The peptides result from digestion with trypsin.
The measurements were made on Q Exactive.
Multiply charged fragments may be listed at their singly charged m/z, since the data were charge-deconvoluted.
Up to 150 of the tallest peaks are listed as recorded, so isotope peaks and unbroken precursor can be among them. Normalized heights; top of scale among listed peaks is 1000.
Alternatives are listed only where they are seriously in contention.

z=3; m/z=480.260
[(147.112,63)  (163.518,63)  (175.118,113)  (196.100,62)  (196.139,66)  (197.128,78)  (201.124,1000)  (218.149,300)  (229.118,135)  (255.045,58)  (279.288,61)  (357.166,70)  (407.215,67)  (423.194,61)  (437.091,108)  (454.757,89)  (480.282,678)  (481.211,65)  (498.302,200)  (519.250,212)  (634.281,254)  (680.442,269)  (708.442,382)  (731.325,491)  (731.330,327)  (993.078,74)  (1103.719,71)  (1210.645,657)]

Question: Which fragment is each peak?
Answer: 175.118 y1 | 519.250 y4 | 634.281 y5 | 731.330 y6 | 1210.645 y10 | 229.118 b2 | 498.302 b4 | 708.442 b6 | 357.166 y6-18^2+ | 201.124 a2 | 680.442 a6

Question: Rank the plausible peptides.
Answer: DLLRPIPDTENR
How sure: very strong

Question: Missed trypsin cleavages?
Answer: None were missed.

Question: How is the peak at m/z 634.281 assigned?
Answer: At m/z 634.281: y5, corresponding to the last 5 residues (DTENR), charge 1+.

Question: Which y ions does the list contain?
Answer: y1, y4, y5, y6 and y10.